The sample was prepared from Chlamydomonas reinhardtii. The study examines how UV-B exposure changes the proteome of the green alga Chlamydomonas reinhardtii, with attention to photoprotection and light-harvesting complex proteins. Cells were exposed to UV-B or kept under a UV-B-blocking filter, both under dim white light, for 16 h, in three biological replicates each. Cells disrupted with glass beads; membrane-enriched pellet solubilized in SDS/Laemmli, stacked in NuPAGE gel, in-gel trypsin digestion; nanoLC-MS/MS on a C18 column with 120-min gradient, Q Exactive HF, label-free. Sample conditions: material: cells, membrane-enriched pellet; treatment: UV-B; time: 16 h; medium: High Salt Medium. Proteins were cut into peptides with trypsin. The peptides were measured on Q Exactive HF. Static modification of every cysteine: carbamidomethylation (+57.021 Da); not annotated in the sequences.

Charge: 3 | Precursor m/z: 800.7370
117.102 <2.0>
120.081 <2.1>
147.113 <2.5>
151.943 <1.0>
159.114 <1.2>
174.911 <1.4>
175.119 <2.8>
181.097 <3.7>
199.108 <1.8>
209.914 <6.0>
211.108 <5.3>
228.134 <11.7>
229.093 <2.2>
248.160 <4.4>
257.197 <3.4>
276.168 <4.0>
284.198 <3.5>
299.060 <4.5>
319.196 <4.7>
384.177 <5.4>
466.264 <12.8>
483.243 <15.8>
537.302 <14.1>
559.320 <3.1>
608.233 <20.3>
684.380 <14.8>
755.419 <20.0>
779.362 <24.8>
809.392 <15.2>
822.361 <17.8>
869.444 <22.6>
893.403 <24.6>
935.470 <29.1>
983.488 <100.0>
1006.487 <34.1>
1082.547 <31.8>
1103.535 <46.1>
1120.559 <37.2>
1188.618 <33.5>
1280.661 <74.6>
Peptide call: VQNLDDHLANPTVNNAFAFATK - 99%
Mods: none
Theoretical neutral mass: 2399.1870 Da
Cleavage: one end was not made by the enzyme
Order not shown by the fragments: V1-Q2, N3-H7, P11-T12
Interpreted peaks: 147.11: y1 +K | 248.16: y2 +T | 319.20: y3 +A | 466.26: y4 +F | 537.30: y5 +A | 684.38: y6 +F | 755.42: y7 +A | 869.44: y8 +N | 983.49: y9 +N | 1082.55: y10 +V | 1280.66: y12 +PT | 228.13: b2 +VQ | 822.36: b7 | 935.47: b8 +L | 1006.49: b9 +A | 1120.56: b10 +N | 483.24: y9-H2O^2 | 211.11: b2-NH3 | 181.10: internal-PT-H2O | 199.11: internal-PT | 229.09: internal-NN | 120.08: imm F